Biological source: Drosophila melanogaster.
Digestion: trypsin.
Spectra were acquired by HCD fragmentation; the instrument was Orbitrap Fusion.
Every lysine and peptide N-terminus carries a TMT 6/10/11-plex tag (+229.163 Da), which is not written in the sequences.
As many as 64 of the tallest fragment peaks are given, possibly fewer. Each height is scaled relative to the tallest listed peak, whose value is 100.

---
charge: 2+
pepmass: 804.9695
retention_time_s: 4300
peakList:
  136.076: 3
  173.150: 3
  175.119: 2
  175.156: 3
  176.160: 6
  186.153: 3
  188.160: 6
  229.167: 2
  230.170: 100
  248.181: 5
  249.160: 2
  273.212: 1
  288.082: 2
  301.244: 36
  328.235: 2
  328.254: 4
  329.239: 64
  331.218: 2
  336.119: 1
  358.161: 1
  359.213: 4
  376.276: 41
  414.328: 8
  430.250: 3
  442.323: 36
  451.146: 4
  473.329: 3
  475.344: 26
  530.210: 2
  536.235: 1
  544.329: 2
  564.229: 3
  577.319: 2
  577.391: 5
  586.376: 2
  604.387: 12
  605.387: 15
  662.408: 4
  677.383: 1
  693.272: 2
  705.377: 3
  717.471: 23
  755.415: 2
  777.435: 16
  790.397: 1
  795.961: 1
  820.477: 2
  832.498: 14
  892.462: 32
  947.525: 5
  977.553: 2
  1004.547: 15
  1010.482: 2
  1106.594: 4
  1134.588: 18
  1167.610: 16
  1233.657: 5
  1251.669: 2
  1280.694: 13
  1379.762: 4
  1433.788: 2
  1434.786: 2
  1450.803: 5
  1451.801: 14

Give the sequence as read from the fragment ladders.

Precursor m/z 804.9695 at 2+ works out to 1607.924 Da neutral mass.

The y-ion series, read from the C-terminus, with a start of 19.018 (water plus a proton):
y1 376.276: +357.258 = K(+229.16)
y2 475.344: +99.068 = V
y3 604.387: +129.043 = E
y4 717.471: +113.084 = L/I
y5 832.498: +115.027 = D
y6 947.525: +115.027 = D
y7 1004.547: +57.022 = G
y8 1167.610: +163.063 = Y
y9 1280.694: +113.084 = L/I
Whole peptide (MH+) minus the last y ion: 328.24 = V with the terminal +229.16

b ladder from the N-terminus, baseline proton = 1.007:
b1 329.239: +328.232 = V with the terminal +229.16
b2 442.323: +113.084 = L/I
b3 605.387: +163.064 = Y
b4 662.408: +57.021 = G
b5 777.435: +115.027 = D
b6 892.462: +115.027 = D
b8 1134.588: +242.126 = a mass that would fit E + L/I
b9 1233.657: +99.069 = V
Subtracting water and the last b ion from MH+: 357.26 = K(+229.16)

The matched peptide is VIYGDDLEVK, calculated mass 1607.918 Da. The steps do not tell L from I, so the letters chosen there are not shown by the ladders.

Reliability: confident, 99%
Fragment ions: 376.28 [y1]; 475.34 [y2]; 604.39 [y3]; 717.47 [y4]; 832.50 [y5]; 947.53 [y6]; 1004.55 [y7]; 1167.61 [y8]; 1280.69 [y9]; 329.24 [b1]; 442.32 [b2]; 605.39 [b3]; 662.41 [b4]; 777.44 [b5]; 892.46 [b6]; 1134.59 [b8]; 1233.66 [b9]; 586.38 [y3-H2O]; 301.24 [a1]; 414.33 [a2]; 577.39 [a3]; 1106.59 [a8]; 795.96 [parent-H2O^2]; 288.08 [internal-GDD]; 336.12 [internal-YGD]; 358.16 [internal-DLE]; 451.15 [internal-YGDD]; 136.08 [imm(Y)]; 230.17 [tag ion]